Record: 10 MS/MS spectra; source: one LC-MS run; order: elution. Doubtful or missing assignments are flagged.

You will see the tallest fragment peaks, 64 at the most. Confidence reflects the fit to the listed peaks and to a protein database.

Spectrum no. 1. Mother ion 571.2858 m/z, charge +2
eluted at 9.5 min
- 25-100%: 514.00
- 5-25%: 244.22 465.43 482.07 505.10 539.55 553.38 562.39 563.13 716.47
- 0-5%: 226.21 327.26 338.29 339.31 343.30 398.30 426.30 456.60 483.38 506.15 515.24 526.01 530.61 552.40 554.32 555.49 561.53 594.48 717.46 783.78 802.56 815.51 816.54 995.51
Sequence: DPNVHSM(ox)VVK
ID confidence: 99%
Precursor mass error: -2.4 ppm
Explained intensity: 59%
Fragment annotation:
426.30 → b(4)
465.43 → y(8) 2+
514.00 → y(9) 2+
716.47 → y(6)
717.46 → y(6) iso1
815.51 → y(7)
816.54 → y(7) iso1
995.51 → b(9)

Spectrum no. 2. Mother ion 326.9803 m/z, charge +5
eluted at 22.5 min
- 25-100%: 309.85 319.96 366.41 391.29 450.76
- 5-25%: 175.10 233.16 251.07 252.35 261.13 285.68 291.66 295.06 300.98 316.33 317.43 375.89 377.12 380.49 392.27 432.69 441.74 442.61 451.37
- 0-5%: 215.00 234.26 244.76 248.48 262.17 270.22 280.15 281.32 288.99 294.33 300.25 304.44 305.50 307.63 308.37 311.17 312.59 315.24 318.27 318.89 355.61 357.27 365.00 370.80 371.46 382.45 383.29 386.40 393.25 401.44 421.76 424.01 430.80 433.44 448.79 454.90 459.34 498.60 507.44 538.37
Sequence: EKSASDLQRELINK
ID confidence: 85%
Other contenders: something unlisted (confidence 15%)
Precursor mass error: -2.1 ppm
Explained intensity: 43%
Protein's organism: Magallana gigas
Fragment annotation:
252.35 → b(5) 2+
261.13 → y(2)
300.98 → y(7) 3+ or b(6)-H2O 2+
309.85 → b(6) 2+
366.41 → b(7) 2+
441.74 → y(7)-H2O 2+
450.76 → y(7) 2+

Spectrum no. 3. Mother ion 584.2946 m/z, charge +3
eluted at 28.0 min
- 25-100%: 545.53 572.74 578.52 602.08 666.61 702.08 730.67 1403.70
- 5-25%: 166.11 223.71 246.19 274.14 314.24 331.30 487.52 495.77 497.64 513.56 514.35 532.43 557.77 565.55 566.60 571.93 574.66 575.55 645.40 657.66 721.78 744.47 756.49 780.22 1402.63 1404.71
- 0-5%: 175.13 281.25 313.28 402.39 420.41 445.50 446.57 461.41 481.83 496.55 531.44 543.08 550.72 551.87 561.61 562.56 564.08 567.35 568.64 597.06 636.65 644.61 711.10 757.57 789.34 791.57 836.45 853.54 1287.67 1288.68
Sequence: QYKEIVTQAEDDRR
ID confidence: 99%
Precursor mass error: -1.5 ppm
Explained intensity: 62%
Fragment annotation:
166.11 → y(2) 2+
175.13 → y(1)
223.71 → y(3) 2+
274.14 → b(2)-H2O
281.25 → y(4) 2+
313.28 → y(2)-H2O
314.24 → y(2)-NH3
331.30 → y(2)
420.41 → b(3)
445.50 → y(7) 2+
495.77 → y(8) 2+ or b(8) 2+
532.43 → b(4)-NH3
545.53 → y(9) 2+
578.52 → p-H2O 3+
602.08 → y(10) 2+
645.40 → b(5)-NH3
657.66 → y(11)-H2O 2+ or y(11)-NH3 2+
666.61 → y(11) 2+
702.08 → b(12)-H2O 2+
711.10 → b(12) 2+
730.67 → y(12) 2+
780.22 → b(13)-H2O 2+ or b(13)-NH3 2+
1287.67 → b(11)-H2O
1402.63 → b(12)-H2O
1403.70 → b(12)-NH3
1404.71 → b(12)-NH3 iso1

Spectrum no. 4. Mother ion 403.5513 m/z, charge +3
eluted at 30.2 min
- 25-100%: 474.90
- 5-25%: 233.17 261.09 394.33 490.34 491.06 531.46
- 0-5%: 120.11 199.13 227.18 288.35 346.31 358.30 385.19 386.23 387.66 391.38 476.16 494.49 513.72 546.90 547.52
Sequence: FIGNVYDKPR
ID confidence: 60%
Other contenders: something unlisted (confidence 40%)
Fragment annotation:
233.17 → a(2)
261.09 → b(2)
474.90 → y(8) 2+

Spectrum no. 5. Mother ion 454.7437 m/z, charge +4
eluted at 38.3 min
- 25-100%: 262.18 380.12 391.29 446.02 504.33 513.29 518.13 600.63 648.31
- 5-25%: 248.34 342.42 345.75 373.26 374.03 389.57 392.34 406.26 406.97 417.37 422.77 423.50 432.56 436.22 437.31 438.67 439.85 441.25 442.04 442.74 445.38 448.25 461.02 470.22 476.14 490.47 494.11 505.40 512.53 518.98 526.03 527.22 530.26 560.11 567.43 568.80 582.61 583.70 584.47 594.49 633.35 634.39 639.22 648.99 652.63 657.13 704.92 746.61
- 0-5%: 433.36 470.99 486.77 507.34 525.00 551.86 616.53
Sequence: QIRDSNDKILELESR
ID confidence: 99%
Precursor mass error: -1.6 ppm
Explained intensity: 23%
Fragment annotation:
262.18 → y(2)
373.26 → y(3)-H2O
391.29 → y(3)
392.34 → y(3) iso1
406.26 → b(7)-H2O 2+ or y(10) 3+
504.33 → y(4)
505.40 → y(4) iso1
513.29 → b(4)
551.86 → y(9) 2+
633.35 → y(5)
634.39 → y(5) iso1
652.63 → y(11) 2+
657.13 → b(11) 2+

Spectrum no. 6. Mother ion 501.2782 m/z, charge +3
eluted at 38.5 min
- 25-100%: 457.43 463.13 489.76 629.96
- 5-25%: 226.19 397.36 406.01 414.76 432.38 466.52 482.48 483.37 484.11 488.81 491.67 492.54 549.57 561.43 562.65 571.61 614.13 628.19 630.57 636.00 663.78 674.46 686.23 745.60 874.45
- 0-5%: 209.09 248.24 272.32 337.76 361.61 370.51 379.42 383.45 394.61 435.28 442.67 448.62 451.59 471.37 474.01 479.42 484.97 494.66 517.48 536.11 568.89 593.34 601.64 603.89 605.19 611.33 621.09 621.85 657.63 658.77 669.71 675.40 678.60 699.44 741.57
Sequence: DKGKAQEALEAITK
ID confidence: 99%
Precursor mass error: -1.3 ppm
Explained intensity: 44%
Fragment annotation:
226.19 → b(2)-H2O
248.24 → y(2)
406.01 → b(8)-H2O 2+
432.38 → y(4)
463.13 → y(13) 3+
471.37 → b(9) 2+
483.37 → b(5)-NH3
561.43 → y(5)
628.19 → b(12) 2+
629.96 → y(12) 2+
674.46 → y(6)
675.40 → y(6) iso1
745.60 → y(7)

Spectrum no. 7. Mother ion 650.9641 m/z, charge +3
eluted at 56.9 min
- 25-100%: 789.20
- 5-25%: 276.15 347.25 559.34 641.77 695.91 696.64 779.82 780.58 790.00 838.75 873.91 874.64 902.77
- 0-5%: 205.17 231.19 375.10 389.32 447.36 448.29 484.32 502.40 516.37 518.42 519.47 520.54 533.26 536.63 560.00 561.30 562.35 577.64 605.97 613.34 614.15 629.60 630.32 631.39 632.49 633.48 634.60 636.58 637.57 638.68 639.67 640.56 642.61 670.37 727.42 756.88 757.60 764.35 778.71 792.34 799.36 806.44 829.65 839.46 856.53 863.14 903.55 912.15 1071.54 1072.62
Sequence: FGAVWTGDNM(ox)GEWSHLK
ID confidence: 99%
Precursor mass error: -1.3 ppm
Explained intensity: 59%
Fragment annotation:
205.17 → b(2)
276.15 → b(3)
347.25 → a(4)
375.10 → b(4)
533.26 → a(5)
561.30 → b(5)
562.35 → b(5) iso1
632.49 → b(12)-H2O 2+
695.91 → y(12) 2+
779.82 → y(13)-H2O 2+
789.20 → y(13) 2+
838.75 → y(14) 2+
839.46 → y(7)-NH3
873.91 → y(15) 2+
902.77 → y(16) 2+ or b(16) 2+

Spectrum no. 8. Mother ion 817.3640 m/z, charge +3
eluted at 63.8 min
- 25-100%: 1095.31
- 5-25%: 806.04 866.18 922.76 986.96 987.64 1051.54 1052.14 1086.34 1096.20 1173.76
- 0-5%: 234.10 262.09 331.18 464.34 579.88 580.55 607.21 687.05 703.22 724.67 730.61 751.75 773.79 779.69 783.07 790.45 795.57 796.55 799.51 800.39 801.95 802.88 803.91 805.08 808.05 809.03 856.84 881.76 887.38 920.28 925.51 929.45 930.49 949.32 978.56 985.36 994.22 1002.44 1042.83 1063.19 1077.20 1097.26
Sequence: NFSEEINDETLRDM(ox)FEPYGK
ID confidence: 99%
Precursor mass error: -1.7 ppm
Explained intensity: 64%
Fragment annotation:
262.09 → b(2)
331.18 → b(3)-H2O
464.34 → y(4)
579.88 → y(9) 2+
687.05 → y(11) 2+
751.75 → y(12) 2+
779.69 → y(19) 3+
809.03 → y(13) 2+
856.84 → y(14)-H2O 2+
866.18 → y(14) 2+
922.76 → y(15) 2+
986.96 → y(16) 2+
994.22 → b(16) 2+
1051.54 → y(17) 2+
1095.31 → y(18) 2+

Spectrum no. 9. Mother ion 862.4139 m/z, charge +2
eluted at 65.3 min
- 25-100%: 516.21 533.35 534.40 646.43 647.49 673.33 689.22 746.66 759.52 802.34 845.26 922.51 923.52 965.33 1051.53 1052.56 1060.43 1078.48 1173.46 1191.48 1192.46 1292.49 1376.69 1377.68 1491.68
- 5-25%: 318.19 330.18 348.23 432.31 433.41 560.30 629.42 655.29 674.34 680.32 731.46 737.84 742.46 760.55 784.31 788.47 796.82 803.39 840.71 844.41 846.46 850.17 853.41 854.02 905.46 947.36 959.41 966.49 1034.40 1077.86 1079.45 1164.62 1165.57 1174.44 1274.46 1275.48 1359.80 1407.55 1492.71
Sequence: MTDPDLEYLITNGNK
ID confidence: 99%
Precursor mass error: -0.1 ppm
Explained intensity: 82%
Protein's organism: Magallana gigas
Fragment annotation:
318.19 → y(3)
330.18 → b(3)-H2O
348.23 → b(3)
432.31 → y(4)
516.21 → y(5)-NH3
533.35 → y(5)
534.40 → y(5) iso1
560.30 → b(5)
629.42 → y(6)-NH3
646.43 → y(6)
655.29 → b(6)-H2O
673.33 → b(6)
674.34 → b(6) iso1
689.22 → y(12) 2+
742.46 → y(7)-NH3
746.66 → y(13) 2+
759.52 → y(7)
760.55 → y(7) iso1
784.31 → b(7)-H2O
796.82 → y(14) 2+
802.34 → b(7)
803.39 → b(7) iso1
853.41 → p-H2O 2+
905.46 → y(8)-NH3
922.51 → y(8)
923.52 → y(8) iso1
947.36 → b(8)-H2O
965.33 → b(8)
966.49 → b(8) iso1
1034.40 → y(9)-NH3
1051.53 → y(9)
1052.56 → y(9) iso1
1060.43 → b(9)-H2O
1078.48 → b(9)
1079.45 → b(9) iso1
1164.62 → y(10)
1165.57 → y(10) iso1
1173.46 → b(10)-H2O
1174.44 → b(10)-H2O iso1
1191.48 → b(10)
1192.46 → b(10) iso1
1274.46 → b(11)-H2O
1275.48 → b(11)-H2O iso1
1292.49 → b(11)
1376.69 → y(12)
1491.68 → y(13)
1492.71 → y(13) iso1

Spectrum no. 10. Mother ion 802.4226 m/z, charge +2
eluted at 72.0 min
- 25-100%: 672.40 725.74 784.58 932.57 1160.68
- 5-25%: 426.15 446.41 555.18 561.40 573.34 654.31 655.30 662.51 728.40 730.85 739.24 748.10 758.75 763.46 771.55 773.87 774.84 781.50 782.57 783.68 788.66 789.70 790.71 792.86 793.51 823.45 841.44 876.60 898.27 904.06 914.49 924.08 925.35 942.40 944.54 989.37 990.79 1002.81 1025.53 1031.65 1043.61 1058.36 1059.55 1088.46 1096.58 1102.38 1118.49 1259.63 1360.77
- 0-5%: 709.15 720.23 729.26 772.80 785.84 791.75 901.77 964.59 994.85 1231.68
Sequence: DQTVEVPEFLGTIR
ID confidence: 99%
Precursor mass error: +3.3 ppm
Explained intensity: 37%
Fragment annotation:
426.15 → b(4)-H2O
446.41 → y(4)
573.34 → b(5)
654.31 → b(6)-H2O
672.40 → b(6)
793.51 → p-H2O 2+
914.49 → y(8)-H2O
932.57 → y(8)
1031.65 → y(9)
1160.68 → y(10)
1259.63 → y(11)
1360.77 → y(12)

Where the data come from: Sample from Magallana gigas. The study asks how hypoxia-reoxygenation stress changes mitochondrial function and the mitochondrial proteome and phosphoproteome of the hypoxia-tolerant Pacific oyster. Gill mitochondria from oysters exposed to normoxia (control), 24 h hypoxia, or hypoxia followed by 1 h reoxygenation were analysed. Total mitochondrial proteome (n=3 per condition) and phosphoprotein-enriched fractions (n=5 per condition) were measured. For digestion, trypsin was used. The experiment used CID for fragmentation. Fragment masses are of low resolution, good to about 0.5 m/z.